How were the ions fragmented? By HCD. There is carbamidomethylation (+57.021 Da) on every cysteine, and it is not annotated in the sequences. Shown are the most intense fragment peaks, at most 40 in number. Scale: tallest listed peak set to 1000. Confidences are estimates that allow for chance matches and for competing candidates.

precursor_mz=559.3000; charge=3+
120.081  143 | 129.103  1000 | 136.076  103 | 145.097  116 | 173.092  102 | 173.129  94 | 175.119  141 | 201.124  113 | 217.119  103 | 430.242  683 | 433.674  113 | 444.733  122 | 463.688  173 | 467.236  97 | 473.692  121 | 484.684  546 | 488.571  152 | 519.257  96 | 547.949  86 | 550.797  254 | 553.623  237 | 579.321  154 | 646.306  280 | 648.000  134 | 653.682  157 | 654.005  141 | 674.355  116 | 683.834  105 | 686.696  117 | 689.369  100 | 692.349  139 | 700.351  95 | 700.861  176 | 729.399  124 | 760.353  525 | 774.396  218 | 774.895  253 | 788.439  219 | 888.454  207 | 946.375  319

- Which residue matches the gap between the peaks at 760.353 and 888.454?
  Here the gap is 128.101, a match for lysine (K) with its residue mass of 128.095.

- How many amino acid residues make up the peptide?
  A total of 15 residues.

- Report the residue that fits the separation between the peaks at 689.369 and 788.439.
  The residue mass of valine (V) is 99.068, which matches the gap of 99.070.

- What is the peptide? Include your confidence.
  - KFQDLGVKNSEPSAR (0.99)

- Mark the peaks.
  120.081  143 [imm. F] | 129.103  1000 [n/a] | 136.076  103 [n/a] | 145.097  116 [n/a] | 173.092  102 [n/a] | 173.129  94 [n/a] | 175.119  141 [y1] | 201.124  113 [n/a] | 217.119  103 [n/a] | 430.242  683 [y4] | 433.674  113 [n/a] | 444.733  122 [y8^2+] | 463.688  173 [n/a] | 467.236  97 [n/a] | 473.692  121 [n/a] | 484.684  546 [n/a] | 488.571  152 [n/a] | 519.257  96 [b4] | 547.949  86 [n/a] | 550.797  254 [b10-17^2+] | 553.623  237 [precursor-17^3+] | 579.321  154 [y11^2+] | 646.306  280 [n/a] | 648.000  134 [n/a] | 653.682  157 [n/a] | 654.005  141 [n/a] | 674.355  116 [n/a] | 683.834  105 [n/a] | 686.696  117 [n/a] | 689.369  100 [b6] | 692.349  139 [y13-17^2+] | 700.351  95 [n/a] | 700.861  176 [y13^2+] | 729.399  124 [n/a] | 760.353  525 [y7] | 774.396  218 [y14^2+] | 774.895  253 [y14^2+ M+1] | 788.439  219 [b7] | 888.454  207 [y8] | 946.375  319 [n/a]

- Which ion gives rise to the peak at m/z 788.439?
  That's b7 at m/z 788.439, in other words the first 7 residues (KFQDLGV), charge 1+.

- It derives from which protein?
  Septin-9 (SEPTIN9, Q9UHD8), residues 62 to 76.

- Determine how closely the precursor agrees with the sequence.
  The expected m/z is 559.2969, making the error +5.5 ppm.